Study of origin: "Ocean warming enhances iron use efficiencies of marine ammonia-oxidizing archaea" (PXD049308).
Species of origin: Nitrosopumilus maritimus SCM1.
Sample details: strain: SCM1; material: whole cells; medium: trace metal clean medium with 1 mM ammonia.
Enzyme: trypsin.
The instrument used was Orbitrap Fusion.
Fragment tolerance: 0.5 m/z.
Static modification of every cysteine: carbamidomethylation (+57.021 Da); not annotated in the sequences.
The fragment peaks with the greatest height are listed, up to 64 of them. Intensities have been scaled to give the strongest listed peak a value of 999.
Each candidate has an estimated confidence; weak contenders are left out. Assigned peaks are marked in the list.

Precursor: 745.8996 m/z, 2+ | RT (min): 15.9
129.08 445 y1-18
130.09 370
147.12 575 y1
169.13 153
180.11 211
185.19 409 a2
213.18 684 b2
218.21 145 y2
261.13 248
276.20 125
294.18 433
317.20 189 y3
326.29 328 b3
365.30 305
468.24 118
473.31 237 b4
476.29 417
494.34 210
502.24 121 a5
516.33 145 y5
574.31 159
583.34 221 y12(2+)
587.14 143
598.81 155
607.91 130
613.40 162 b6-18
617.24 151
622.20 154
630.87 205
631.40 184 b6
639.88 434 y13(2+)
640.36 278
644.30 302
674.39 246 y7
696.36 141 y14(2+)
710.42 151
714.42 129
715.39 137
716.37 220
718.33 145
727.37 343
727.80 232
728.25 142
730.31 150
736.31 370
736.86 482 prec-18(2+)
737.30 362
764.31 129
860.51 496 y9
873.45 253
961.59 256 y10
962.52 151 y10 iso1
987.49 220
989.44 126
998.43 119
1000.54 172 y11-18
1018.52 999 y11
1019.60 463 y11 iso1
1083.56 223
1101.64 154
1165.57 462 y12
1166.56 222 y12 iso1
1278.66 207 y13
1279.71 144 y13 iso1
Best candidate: VLLM(+15.99)GTGESAAQVAK - very strong
Mass error: +2.4 ppm
Bonds covered: 11 of 14
Source protein: Glutamyl-tRNA reductase (hemA, A9A333)